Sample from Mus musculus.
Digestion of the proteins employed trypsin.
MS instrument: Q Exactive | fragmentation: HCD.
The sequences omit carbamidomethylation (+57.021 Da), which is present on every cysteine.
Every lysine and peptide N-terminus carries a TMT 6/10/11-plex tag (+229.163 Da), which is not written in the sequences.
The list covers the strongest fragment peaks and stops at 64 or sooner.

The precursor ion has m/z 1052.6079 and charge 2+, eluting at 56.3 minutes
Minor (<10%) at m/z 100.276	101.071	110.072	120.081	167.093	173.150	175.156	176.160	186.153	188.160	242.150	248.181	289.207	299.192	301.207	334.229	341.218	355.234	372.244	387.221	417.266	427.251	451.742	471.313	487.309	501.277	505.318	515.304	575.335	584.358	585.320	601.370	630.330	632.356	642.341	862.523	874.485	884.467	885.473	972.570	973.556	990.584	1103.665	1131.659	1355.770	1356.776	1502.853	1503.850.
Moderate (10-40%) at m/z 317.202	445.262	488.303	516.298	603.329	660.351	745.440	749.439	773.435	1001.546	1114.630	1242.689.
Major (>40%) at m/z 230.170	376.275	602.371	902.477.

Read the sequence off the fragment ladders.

Precursor: m/z 1052.6079; charge: 2+; neutral mass: 2103.201 Da.

y ions: C-terminus first, starting mass water plus a proton (19.018):
y1 376.275: +357.257 = K(+229.16)
y2 505.318: +129.043 = E
y3 602.371: +97.053 = P
y4 749.439: +147.068 = F
y5 862.523: +113.084 = L/I
y6 990.584: +128.061 = Q
y7 1103.665: +113.081 = L/I
From the final y ion to the full peptide (MH+): 1000.54 = a stretch that the mass alone does not identify

b-ion series, N-terminus onward, starting at 1.007 (a proton):
b1 317.202: +316.195 = S with the terminal +229.16
b2 445.262: +128.060 = Q
b3 516.298: +71.036 = A
b4 603.329: +87.031 = S
b5 660.351: +57.022 = G
b6 773.435: +113.084 = L/I
b7 902.477: +129.042 = E
b8 1001.546: +99.069 = V
b9 1114.630: +113.084 = L/I
b10 1242.689: +128.059 = Q
b11 1355.770: +113.081 = L/I
b12 1502.853: +147.083 = F
The whole peptide (MH+ - H2O) lies 583.34 above the last b ion, matching a stretch that the mass alone does not identify

The match is the peptide SQASGIEVIQLFPEK. Its calculated mass is 2103.198 Da. The steps do not tell L from I, so the letters chosen there are not shown by the ladders.

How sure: 99%
Peaks accounted for:
Imm-Q: 101.071
Imm-F: 120.081
tag ion: 230.170
int IQ: 242.150
a1: 289.207
b1: 317.202
int VIQ: 341.218
int IQL: 355.234
y1: 376.275
a2: 417.266
b2-18: 427.251
b2: 445.262
y2-18: 487.309
a3: 488.303
y2: 505.318
b3: 516.298
a4: 575.335
y3-18: 584.358
b4-18: 585.320
y3: 602.371
b4: 603.329
a5: 632.356
b5-18: 642.341
b5: 660.351
a6: 745.440
y4: 749.439
b6: 773.435
y5: 862.523
a7: 874.485
b7-18: 884.467
b7-18+i: 885.473
b7: 902.477
y6-18: 972.570
y6-17: 973.556
y6: 990.584
b8: 1001.546
y7: 1103.665
b9: 1114.630
b10: 1242.689
b11: 1355.770
b12: 1502.853